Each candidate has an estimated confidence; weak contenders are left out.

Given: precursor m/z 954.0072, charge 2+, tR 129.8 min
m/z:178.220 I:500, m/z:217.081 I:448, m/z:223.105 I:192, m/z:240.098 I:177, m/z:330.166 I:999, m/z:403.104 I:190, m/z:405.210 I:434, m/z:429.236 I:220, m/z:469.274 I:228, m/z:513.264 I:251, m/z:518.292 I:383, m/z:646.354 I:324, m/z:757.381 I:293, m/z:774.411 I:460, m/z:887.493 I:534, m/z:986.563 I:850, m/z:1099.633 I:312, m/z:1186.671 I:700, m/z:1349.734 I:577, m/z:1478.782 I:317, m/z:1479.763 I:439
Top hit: TDLVEYSIVIQQLSNGK
Confidence: firm
Alternatives: none
PTMs: none | Molecular formula: C84H139N21O29 | Calculated monoisotopic mass: 1906.0048 Da | Backbone bonds with an ion: 12 of 16 | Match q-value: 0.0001 | Residues whose order the peaks leave open: T1-D2, S14-K17
Peak labels:
217.081,b2
330.166,b3
405.210,y4
429.236,b4
469.274,internal VIQQ
518.292,y5
646.354,y6
757.381,y7-NH3
774.411,y7
887.493,y8
986.563,y9
1099.633,y10
1186.671,y11
1349.734,y12
1478.782,y13

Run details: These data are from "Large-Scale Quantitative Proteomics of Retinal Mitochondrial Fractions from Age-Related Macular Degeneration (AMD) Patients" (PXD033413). Taxon: Homo sapiens. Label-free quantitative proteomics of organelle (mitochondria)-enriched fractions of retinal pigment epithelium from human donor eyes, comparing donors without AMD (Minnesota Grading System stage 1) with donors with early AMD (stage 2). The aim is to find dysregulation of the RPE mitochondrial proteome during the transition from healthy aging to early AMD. Experimental condition: material: retinal pigment epithelium, organelle-enriched fraction; clinical group: early AMD (Minnesota Grading System stage 2). The sample was digested using trypsin. Instrument for these spectra: Orbitrap Fusion Lumos.